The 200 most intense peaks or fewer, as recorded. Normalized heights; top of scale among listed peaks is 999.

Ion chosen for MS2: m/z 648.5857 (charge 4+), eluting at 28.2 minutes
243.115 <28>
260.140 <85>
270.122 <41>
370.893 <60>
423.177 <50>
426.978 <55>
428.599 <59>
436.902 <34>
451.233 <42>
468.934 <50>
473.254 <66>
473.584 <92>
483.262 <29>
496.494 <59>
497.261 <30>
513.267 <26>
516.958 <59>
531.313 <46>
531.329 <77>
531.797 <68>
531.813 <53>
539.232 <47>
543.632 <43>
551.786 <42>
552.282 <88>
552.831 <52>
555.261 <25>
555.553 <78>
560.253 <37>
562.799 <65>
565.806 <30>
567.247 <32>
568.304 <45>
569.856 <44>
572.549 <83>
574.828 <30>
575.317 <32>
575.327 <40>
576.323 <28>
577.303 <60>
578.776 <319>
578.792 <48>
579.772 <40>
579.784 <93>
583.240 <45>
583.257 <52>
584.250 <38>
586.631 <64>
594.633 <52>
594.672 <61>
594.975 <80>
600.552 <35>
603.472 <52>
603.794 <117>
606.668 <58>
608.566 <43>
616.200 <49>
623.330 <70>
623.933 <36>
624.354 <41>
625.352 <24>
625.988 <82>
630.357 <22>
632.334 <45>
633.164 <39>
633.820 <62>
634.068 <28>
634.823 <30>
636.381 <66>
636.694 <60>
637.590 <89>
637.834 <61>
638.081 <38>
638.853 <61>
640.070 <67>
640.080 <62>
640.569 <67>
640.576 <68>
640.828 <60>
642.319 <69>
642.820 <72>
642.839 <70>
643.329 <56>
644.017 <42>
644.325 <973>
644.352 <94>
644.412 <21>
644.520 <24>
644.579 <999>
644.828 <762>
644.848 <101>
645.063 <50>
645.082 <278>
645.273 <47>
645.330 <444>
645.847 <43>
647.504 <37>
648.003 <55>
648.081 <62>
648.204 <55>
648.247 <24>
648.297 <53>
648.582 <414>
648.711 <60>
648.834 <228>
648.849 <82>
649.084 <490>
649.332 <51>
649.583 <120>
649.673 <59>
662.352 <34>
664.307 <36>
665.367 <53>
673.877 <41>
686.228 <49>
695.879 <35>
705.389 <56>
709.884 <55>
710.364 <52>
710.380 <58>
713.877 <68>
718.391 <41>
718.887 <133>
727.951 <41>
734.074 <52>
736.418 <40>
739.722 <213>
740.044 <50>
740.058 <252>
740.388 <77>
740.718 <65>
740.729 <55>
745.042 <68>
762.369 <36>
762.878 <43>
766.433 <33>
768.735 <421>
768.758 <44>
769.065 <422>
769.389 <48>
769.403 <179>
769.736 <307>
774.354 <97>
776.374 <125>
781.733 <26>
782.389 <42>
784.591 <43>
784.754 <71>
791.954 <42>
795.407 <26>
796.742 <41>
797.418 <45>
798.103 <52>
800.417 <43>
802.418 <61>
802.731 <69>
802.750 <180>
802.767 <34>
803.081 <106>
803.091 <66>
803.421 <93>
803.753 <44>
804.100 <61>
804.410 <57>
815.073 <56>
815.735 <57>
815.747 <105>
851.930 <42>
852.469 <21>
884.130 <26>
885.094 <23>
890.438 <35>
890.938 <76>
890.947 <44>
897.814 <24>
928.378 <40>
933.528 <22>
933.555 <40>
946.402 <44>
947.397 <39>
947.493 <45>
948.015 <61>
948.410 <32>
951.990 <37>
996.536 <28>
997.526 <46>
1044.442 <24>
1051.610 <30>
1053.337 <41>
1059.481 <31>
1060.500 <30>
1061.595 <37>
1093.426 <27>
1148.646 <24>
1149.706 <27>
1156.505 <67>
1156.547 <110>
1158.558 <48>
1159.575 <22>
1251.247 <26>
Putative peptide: WTSPQVIKETHKPLGDWRYSY
Match confidence: probable, 90%
PTMs: none; Chemical formula: C121H175N31O33; Monoisotopic mass: 2590.2969 Da; Mass error: +6.5 ppm; Protein match: Delta-1-pyrroline-5-carboxylate dehydrogenase, mitochondrial (Aldh4a1, Q8CHT0); Residues: 540-560; Neutral mass: 2590.314 Da; Stretches of unproven order: P4-Q5, V6-I7, K8-H11, W17-Y21
Peak identities: 774.354 -> y5, 946.402 -> y7 +GD, 1059.481 -> y8 +L, 1156.547 -> y9 +P, 578.776 -> y9++, 642.820 -> y10++ +K, 890.438 -> y14++, 996.536 -> y16++ +VI, 739.722 -> y18+++ +PQ, 768.735 -> y19+++ +S, 802.418 -> y20+++ +T, 718.391 -> b12++, 568.304 -> b15+++ +PLG, 606.668 -> b16+++ +D, 633.820 -> y10-H2O++, 270.122 -> b2-H2O, 583.257 -> b5-NH3, 795.407 -> b7-NH3, 577.303 -> b10-NH3++, 709.884 -> b12-NH3++, 260.140 -> a2, 644.325 -> p-NH3++++, 648.582 -> p++++, 648.834 -> p++++ isotope, 649.084 -> p++++ 2nd isotope, 649.332 -> p++++ 3rd isotope, 710.380 -> b12-NH3++ isotope, 740.058 -> y18+++ isotope, 740.388 -> y18+++ 2nd isotope, 740.718 -> y18+++ 3rd isotope, 740.729 -> y18+++ 3rd isotope, 769.065 -> y19+++ isotope, 769.403 -> y19+++ 2nd isotope, 769.736 -> y19+++ 3rd isotope, 890.947 -> y14++ isotope, 947.397 -> y7 isotope

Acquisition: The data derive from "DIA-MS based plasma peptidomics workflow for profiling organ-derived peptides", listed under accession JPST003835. The sample analysed here came from Mus musculus. Recorded for this sample: material: liver; extract: endogenous peptide extract. No protease was added before measurement. What were the spectra measured on? timsTOF HT.